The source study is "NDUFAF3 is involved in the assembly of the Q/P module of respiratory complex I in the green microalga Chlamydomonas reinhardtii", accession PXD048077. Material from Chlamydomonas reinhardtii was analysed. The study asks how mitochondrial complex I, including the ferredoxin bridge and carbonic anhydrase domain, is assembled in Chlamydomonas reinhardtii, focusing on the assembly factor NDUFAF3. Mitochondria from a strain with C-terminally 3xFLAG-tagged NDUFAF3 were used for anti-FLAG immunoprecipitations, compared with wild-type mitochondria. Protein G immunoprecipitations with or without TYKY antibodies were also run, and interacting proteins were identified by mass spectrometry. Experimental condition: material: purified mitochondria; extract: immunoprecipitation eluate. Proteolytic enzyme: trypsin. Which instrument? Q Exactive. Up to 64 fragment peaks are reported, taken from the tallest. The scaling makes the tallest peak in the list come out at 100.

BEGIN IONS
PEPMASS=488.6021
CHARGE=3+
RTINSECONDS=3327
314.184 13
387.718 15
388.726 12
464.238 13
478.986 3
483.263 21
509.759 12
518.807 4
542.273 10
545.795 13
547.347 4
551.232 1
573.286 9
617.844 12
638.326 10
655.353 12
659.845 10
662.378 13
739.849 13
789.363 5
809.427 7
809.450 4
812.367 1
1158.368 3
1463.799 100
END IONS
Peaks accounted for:
- 547.347: y5
- 662.378: y6 +D
- 809.450: y7 +F
- 542.273: b4
- 655.353: b5 +L
- 509.759: b8++ +FDT
- 659.845: y11-NH3++
- 638.326: b5-NH3
- 1463.799: p
Rank 1: KEFHLFDTVLSK
Estimated probability: 0.90
Not ruled out: none
Modified residues: none
Chemical formula: C69H106N16O19
Precursor mass error: +1.7 ppm
Intensity explained: 55%
Bond coverage: 5 of 11
Species: Chlamydomonas reinhardtii
Observed mass: 1462.784 Da